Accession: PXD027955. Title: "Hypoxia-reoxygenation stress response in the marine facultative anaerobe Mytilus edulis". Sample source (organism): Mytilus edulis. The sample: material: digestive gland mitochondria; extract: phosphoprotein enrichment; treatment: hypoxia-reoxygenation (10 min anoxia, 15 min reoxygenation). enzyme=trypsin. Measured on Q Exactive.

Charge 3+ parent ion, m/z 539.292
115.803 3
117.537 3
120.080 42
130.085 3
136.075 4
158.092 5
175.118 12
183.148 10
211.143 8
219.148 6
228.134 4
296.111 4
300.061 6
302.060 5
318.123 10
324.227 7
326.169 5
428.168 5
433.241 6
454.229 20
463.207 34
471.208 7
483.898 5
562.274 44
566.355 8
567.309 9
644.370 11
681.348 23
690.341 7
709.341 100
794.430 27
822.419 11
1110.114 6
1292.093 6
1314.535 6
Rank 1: DPIQLNLLFVQC(+57.02)R 0.99
Modified residues: carbamidomethylation on C12 | Elemental formula: C72H118N20O20S | Calculated monoisotopic mass: 1614.8552 Da | Backbone bonds with an ion: 9 of 12 | Species: Mytilus edulis | Order not shown by the fragments: D1-I3, Q11-C12
Fragment annotation: [(175.118, "y1"), (463.207, "y3"), (562.274, "y4"), (709.341, "y5"), (822.419, "y6"), (326.169, "b3"), (454.229, "b4"), (567.309, "b5"), (681.348, "b6"), (794.430, "b7"), (158.092, "y1-NH3"), (318.123, "y2-NH3"), (183.148, "int PI-CO"), (211.143, "int PI"), (228.134, "int LN"), (120.080, "imm F")]